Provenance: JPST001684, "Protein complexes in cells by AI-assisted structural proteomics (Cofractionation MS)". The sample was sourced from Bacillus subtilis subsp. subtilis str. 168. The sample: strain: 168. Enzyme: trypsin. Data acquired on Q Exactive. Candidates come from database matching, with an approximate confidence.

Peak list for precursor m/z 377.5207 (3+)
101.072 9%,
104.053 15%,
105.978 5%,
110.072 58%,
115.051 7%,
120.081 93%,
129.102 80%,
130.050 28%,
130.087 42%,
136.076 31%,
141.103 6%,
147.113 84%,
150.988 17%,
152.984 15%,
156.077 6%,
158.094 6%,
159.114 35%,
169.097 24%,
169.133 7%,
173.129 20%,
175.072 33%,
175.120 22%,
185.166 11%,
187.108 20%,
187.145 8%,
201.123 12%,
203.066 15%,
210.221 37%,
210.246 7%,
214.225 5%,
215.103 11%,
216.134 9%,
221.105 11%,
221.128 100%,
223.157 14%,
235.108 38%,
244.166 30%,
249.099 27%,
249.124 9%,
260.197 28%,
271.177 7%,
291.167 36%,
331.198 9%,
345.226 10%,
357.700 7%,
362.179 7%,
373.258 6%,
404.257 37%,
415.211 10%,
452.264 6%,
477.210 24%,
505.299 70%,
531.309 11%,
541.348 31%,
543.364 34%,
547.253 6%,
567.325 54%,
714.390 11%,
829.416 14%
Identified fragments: 120.08: imm. F | 129.10: y1-H2O | 130.09: y1-NH3 | 136.08: imm. Y | 147.11: y1 | 175.07: a2 | 203.07: b2 | 357.70: y5²⁺ | 404.26: y3 | 415.21: y6²⁺ | 567.33: y4 | 714.39: y5 | 829.42: y6
Plausible peptides:
1. DSVDFYTRK | confident
Mods: none | Theoretical neutral mass: 1129.5404 Da | Intensity explained: 36% | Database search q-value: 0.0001 | Taxon: Bacillus subtilis | Neutral mass: 1129.540 Da